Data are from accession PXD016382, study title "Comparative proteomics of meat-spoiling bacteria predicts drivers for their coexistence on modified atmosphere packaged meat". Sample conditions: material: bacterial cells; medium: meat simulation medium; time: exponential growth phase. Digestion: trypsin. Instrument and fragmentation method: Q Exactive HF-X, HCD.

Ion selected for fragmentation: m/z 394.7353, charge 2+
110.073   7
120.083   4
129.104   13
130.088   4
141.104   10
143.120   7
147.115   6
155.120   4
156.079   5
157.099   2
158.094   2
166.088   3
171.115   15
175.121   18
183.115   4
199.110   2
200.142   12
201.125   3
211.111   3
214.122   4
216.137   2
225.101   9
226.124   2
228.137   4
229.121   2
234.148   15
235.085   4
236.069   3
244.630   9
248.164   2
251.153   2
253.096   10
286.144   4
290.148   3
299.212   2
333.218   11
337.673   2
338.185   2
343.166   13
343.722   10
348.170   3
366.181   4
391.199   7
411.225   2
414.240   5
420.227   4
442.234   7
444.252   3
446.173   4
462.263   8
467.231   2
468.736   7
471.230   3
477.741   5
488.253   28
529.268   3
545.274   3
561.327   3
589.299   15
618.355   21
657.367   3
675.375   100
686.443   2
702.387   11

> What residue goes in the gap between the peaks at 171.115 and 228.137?
Taking the difference yields 57.022, in agreement with glycine (G), residue mass 57.021.

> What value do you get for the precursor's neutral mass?
787.456 Da, found by subtracting 1.00728 from the m/z and multiplying the difference by 2.

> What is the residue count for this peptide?
8 residues in total.

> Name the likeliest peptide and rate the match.
IGGVEVSK (secure)

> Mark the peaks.
mz,ion
675.375,y7
618.355,y6
234.148,y2
171.115,b2
343.166,int. GGVE
129.104,y1-H2O
200.142,a3
333.218,y3
462.263,y4
143.120,a2
147.115,y1
286.144,int. GVE
228.137,b3
130.088,y1-NH3
214.122,int. GGV
561.327,y5
444.252,y4-H2O
211.111,int. VE-H2O
201.125,int. VE-CO
657.367,y7-H2O
216.137,y2-H2O
157.099,int. GV
229.121,int. VE